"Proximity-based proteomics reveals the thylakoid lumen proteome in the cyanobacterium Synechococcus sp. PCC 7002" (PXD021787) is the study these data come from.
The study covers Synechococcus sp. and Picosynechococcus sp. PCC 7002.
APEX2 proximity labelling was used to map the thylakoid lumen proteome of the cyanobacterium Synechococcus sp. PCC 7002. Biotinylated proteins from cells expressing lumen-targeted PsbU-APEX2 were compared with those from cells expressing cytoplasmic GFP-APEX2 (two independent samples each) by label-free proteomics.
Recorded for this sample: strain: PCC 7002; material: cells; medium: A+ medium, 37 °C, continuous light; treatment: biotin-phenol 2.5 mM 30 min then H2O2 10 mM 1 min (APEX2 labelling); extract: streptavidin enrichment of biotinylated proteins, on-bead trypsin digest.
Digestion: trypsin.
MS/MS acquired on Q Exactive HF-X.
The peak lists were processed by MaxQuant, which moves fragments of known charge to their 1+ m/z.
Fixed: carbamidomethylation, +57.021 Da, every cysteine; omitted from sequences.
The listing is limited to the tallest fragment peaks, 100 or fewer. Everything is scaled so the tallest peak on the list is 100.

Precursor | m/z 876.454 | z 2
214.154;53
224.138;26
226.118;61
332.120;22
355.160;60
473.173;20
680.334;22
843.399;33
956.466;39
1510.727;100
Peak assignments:
m/z 680.334: y6
m/z 843.399: y7
m/z 956.466: y8
m/z 1510.727: y13
m/z 224.138: b2-H2O
m/z 214.154: a2
m/z 226.118: int PQ
m/z 355.160: int PQE
Suggested sequence: QLPQESIIYFADTAR 0.90
Formula: C79H122N20O25
Explained intensity: 90%
Observed mass: 1750.893 Da
Residues the ladder does not order: Q1-L2, P3-I7, F10-R15